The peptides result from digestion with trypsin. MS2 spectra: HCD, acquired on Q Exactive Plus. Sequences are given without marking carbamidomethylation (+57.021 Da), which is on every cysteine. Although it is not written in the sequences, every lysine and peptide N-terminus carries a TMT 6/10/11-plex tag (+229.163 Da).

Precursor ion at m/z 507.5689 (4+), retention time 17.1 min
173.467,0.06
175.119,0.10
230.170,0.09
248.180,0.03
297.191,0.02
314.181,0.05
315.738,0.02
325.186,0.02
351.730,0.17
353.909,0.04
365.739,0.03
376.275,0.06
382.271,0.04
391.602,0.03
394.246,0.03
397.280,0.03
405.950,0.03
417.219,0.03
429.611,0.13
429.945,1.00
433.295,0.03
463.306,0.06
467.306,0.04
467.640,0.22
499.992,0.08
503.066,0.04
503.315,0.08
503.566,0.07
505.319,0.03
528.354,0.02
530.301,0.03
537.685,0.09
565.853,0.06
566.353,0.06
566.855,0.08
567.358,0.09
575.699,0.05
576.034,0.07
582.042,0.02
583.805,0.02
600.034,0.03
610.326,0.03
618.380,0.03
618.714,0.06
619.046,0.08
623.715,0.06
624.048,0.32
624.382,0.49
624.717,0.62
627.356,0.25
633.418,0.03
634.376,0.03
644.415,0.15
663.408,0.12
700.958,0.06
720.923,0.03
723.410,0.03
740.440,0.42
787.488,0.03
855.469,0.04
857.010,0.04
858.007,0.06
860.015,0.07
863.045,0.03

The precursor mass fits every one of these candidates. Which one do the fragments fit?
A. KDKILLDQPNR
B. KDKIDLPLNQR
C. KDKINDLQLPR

KDKIDLPLNQR, candidate B. A count of matched b and y ions gives 8 for A, 21 for B and 9 for C.

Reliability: 0.99
Assigned peaks:
175.119,y1
417.219,y3
530.301,y4
627.356,y5
314.181,y5(2+)
740.440,y6
855.469,y7
663.408,y9(2+)
720.923,y10(2+)
351.730,b2(2+)
353.909,b3(3+)
391.602,b4(3+)
644.415,b5(2+)
429.945,b5(3+)
700.958,b6(2+)
467.640,b6(3+)
499.992,b7(3+)
537.685,b8(3+)
863.045,b9(2+)
575.699,b9(3+)
618.380,b10(3+)
610.326,y5-NH3
723.410,y6-NH3
503.066,prec-H2O(4+)
503.315,prec-NH3(4+)
325.186,internal PLN
230.170,tag ion
503.566,prec-NH3(4+) isotope
576.034,b9(3+) isotope
618.714,b10(3+) isotope
619.046,b10(3+) 2nd isotope